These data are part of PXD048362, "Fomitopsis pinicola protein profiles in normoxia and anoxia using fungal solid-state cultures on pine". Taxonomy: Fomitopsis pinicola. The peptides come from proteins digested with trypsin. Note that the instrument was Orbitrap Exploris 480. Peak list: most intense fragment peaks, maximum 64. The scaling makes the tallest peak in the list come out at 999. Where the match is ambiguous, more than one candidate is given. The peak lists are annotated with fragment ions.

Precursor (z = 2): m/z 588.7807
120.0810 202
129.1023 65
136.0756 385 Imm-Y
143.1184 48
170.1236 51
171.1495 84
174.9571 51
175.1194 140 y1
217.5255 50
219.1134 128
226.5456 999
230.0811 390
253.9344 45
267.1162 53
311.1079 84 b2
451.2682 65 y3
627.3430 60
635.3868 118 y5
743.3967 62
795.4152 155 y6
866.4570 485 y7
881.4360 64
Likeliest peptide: YM[Oxidation]AC[Carbamidomethyl]ALLYR 99%
Modified residues: oxidation on M2 and carbamidomethylation on C4
Formula: C52H81N13O14S2
Explained intensity: 38%
Neutral mass: 1175.547 Da